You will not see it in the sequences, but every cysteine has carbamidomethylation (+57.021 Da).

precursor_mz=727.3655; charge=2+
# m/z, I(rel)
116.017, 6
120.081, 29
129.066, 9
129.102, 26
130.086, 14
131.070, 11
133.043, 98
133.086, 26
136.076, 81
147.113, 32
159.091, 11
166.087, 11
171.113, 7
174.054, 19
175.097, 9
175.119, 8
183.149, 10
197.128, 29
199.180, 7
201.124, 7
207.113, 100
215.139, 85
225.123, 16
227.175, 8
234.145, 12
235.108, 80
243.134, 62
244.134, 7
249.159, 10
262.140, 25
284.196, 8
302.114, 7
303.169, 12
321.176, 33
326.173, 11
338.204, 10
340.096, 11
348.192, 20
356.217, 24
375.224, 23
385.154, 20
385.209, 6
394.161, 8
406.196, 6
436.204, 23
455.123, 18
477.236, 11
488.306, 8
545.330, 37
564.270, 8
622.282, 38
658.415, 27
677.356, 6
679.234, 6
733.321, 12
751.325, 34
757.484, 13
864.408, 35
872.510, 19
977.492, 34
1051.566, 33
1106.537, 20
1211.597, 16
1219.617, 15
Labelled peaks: {"147.113": "y1 +K", "234.145": "y2 +S", "321.176": "y3 +S", "436.204": "y4 +D", "622.282": "y5 +W", "751.325": "y6 +E", "864.408": "y7 +L", "977.492": "y8 +L", "1106.537": "y9 +E", "1219.617": "y10 +L", "235.108": "b2 +AY", "348.192": "b3 +L", "477.236": "b4 +E", "129.102": "y1-H2O", "130.086": "y1-NH3", "303.169": "y3-H2O", "733.321": "y6-H2O", "207.113": "a2", "199.180": "internal-LL-CO", "215.139": "internal-LE-CO", "225.123": "internal-LE-H2O", "227.175": "internal-LL", "243.134": "internal-LE", "302.114": "internal-WD", "356.217": "internal-LEL", "406.196": "internal-YLE", "136.076": "immonium Y", "159.091": "immonium W"}
Top hit: AYLELLEWDSSK (confidence 99%)
PTMs: none
Elemental formula: C67H100N14O22
Mass error: +1.9 ppm
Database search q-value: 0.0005
Source protein: SFRICE_001244 (LOC118271247, A0A2H1V8B2)
Protein positions: 296-307
Species: Spodoptera frugiperda
Stretches of unproven order: A1-Y2

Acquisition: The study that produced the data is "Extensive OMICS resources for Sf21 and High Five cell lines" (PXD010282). The study's record names Spodoptera frugiperda and Trichoplusia ni. Sample conditions: strain: Sf21; material: cells; extract: tryptic peptides, high pH reversed-phase prefractionated; method: MaxQuant Andromeda peak list, HCD FTMS. Digest: trypsin. The peak lists were processed by MaxQuant, which moves fragments of known charge to their 1+ m/z.